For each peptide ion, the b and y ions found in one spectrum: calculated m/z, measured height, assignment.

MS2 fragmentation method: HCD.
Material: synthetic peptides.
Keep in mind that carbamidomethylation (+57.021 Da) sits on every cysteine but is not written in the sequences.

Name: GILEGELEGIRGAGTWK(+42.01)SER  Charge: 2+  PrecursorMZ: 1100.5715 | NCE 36
171.113 23 [b2]
175.119 79 [y1]
284.197 28 [b3]
391.194 12 [y3]
599.304 9 [b6]
651.849 8 [y11^2]
680.360 100 [y12^2]
747.378 9 [y5]
801.423 34 [y14^2]
894.455 73 [y16^2]
905.448 10 [y7]
976.485 9 [y8]
1033.506 49 [y9]
1167.637 9 [b11]

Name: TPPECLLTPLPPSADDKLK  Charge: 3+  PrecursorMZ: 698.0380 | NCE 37
147.113 22 [y1]
199.108 17 [b2]
260.197 14 [y2]
296.160 6 [b3]
388.292 18 [y3]
425.203 7 [b4]
437.237 42 [y8^2]
485.764 81 [y9^2]
503.319 19 [y4]
585.234 20 [b5]
618.346 10 [y5]
689.383 15 [y6]
698.318 48 [b6]
776.415 33 [y7]
811.402 36 [b7]
873.468 85 [y8]
912.450 28 [b8]
970.520 100 [y9]
1009.502 3 [b9]
1083.604 4 [y10]
1122.586 5 [b10]
1180.657 6 [y11]

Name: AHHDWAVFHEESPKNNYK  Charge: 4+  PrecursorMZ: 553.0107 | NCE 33
147.113 58 [y1]
209.103 100 [b2]
310.176 13 [y2]
324.138 18 [b5^2]
346.162 16 [b3]
359.656 29 [b6^2]
382.208 21 [y6^2]
409.191 13 [b7^2]
415.867 26 [y10^3]
424.219 11 [y3]
425.725 13 [y7^2]
461.189 21 [b4]
464.890 24 [y11^3]
497.912 16 [y12^3]
538.262 32 [y4]
554.767 21 [y9^2]
615.776 8 [b10^2]
623.297 95 [y10^2]
647.268 18 [b5]
666.357 18 [y5]
667.646 79 [y16^3]
688.310 18 [b17^3]
696.831 82 [y11^2]
713.333 11 [y17^3]
718.306 55 [b6]
746.365 42 [y12^2]
763.410 37 [y6]
781.884 34 [y13^2]
817.374 26 [b7]
850.442 21 [y7]
874.923 13 [y14^2]
964.442 11 [b8]
979.484 26 [y8]
1108.527 32 [y9]

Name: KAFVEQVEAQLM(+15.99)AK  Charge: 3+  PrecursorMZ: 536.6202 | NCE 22
147.113 4 [y1]
200.139 3 [b2]
218.150 8 [y2]
288.163 4 [b5^2]
303.668 6 [y5^2]
339.186 17 [y6^2]
347.208 4 [b3]
352.192 33 [b6^2]
365.185 17 [y3]
401.727 20 [b7^2]
403.707 11 [y7^2]
446.276 20 [b4]
453.242 14 [y8^2]
466.248 28 [b8^2]
478.269 37 [y4]
501.766 10 [b9^2]
517.271 4 [y9^2]
565.796 6 [b10^2]
575.319 26 [b5]
581.792 3 [y10^2]
606.328 43 [y5]
622.338 4 [b11^2]
631.326 1 [y11^2]
677.365 100 [y6]
695.855 3 [b12^2]
703.377 100 [b6]
731.374 2 [b13^2]
802.446 52 [b7]
806.408 84 [y7]
905.476 16 [y8]
931.488 21 [b8]
1002.525 5 [b9]
1130.584 2 [b10]

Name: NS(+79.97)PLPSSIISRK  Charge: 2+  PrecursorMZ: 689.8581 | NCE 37
147.113 3 [y1]
282.049 4 [b2]
379.101 1 [b3]
390.246 4 [y3]
444.269 15 [y8^2]
503.330 5 [y4]
549.338 1 [y10^2]
616.414 3 [y5]
703.446 6 [y6]
790.478 11 [y7]
887.531 100 [y8]
1000.615 10 [y9]
1097.668 5 [y10]

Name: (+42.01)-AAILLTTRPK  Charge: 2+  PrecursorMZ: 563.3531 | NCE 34
147.113 2 [y1]
185.092 23 [b2]
244.166 12 [y2]
298.176 100 [b3]
358.227 2 [y6^2]
400.267 5 [y3]
411.260 34 [b4]
414.769 8 [y7^2]
471.311 5 [y8^2]
501.314 17 [y4]
506.829 3 [y9^2]
524.344 3 [b5]
602.362 68 [y5]
625.392 1 [b6]
715.446 91 [y6]
828.530 87 [y7]
882.541 6 [b8]
941.614 6 [y8]
1012.651 2 [y9]

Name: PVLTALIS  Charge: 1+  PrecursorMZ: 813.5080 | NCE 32
197.128 40 [b2]
310.213 59 [b3]
411.260 29 [b4]
482.297 83 [b5]
595.381 100 [b6]

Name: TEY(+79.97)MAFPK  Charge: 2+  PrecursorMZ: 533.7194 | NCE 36
147.113 28 [y1]
231.098 18 [b2]
244.166 100 [y2]
391.234 18 [y3]
462.271 9 [y4]
474.127 17 [b3]
593.312 9 [y5]
605.168 6 [b4]
676.205 3 [b5]
836.341 18 [y6]
965.384 4 [y7]

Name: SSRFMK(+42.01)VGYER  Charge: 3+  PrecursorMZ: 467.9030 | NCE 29
175.119 12 [y1]
304.162 7 [y2]
312.161 2 [y5^2]
331.172 4 [b3]
390.197 15 [b6^2]
467.225 15 [y3]
468.242 4 [b8^2]
478.241 4 [b4]
524.246 100 [y4]
609.281 17 [b5]
614.319 5 [y9^2]
623.315 47 [y5]
657.835 7 [y10^2]
779.387 31 [b6]
793.420 6 [y6]
878.455 1 [b7]
935.477 1 [b8]

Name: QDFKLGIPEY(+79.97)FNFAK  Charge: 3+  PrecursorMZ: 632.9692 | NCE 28
147.113 5 [y1]
218.150 3 [y2]
244.093 2 [b2]
365.218 2 [y3]
479.261 2 [y4]
548.231 100 [y8^2]
626.330 3 [y5]
689.362 4 [b6]
753.873 2 [y12^2]
802.446 6 [b7]
827.407 2 [y13^2]
869.359 9 [y6]
998.402 8 [y7]
1095.455 23 [y8]